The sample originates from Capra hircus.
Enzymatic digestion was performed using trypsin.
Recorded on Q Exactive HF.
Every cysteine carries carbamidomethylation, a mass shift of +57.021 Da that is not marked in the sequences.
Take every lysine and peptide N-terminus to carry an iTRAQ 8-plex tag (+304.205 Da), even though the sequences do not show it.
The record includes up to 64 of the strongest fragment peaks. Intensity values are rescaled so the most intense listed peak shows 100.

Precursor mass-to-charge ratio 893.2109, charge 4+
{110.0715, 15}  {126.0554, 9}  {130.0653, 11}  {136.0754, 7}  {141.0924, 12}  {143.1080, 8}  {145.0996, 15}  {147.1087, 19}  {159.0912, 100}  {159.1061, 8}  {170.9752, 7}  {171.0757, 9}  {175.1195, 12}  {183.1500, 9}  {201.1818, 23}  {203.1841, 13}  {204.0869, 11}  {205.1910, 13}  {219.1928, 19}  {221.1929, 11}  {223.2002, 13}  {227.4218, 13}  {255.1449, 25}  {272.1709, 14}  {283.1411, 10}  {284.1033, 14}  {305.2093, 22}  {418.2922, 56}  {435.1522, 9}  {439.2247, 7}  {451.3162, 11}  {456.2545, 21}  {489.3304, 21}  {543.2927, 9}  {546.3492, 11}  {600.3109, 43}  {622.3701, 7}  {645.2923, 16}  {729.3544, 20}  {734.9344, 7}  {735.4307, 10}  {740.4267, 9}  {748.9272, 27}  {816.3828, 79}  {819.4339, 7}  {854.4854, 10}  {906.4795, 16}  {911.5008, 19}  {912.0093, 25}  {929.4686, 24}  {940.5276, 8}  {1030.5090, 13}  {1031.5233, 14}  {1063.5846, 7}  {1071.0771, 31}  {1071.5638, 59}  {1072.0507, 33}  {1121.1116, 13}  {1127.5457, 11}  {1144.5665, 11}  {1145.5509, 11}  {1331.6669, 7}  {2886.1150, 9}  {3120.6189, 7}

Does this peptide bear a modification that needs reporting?
No reportable modification.

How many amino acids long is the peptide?
Its length is 29 residues.

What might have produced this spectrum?
LAGGSTDGTKPLDGFDVWNTISEGSPSPR
Reliability: 0.99
Could also be: -

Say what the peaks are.
159.0912 immonium W | 816.3828 y8 | 418.2922 b1 | 600.3109 y6 | 1071.0771 b16^2 | 748.9272 b10^2 | 255.1449 y2-NH3 | 912.0093 b13^2 isotope | 929.4686 y9 | 305.2093 cleaved tag | 456.2545 y4 | 489.3304 b2 | 729.3544 y7 | 911.5008 b13^2 | 906.4795 b7 | 272.1709 y2 | 1030.5090 y10 | 175.1195 y1 | 1127.5457 y11-NH3 | 1144.5665 y11 | 546.3492 b3 | 740.4267 b10-NH3^2 | 435.1522 internal DGFD | 543.2927 y5 | 439.2247 y4-NH3

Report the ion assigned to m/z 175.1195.
m/z 175.1195 is y1: the last residue (R), charge 1+.

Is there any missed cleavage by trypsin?
No site was missed.

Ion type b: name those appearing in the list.
b1, b2, b3, b7, b10, b13 and b16.

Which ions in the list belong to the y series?
y1, y2, y4, y5, y6, y7, y8, y9, y10 and y11.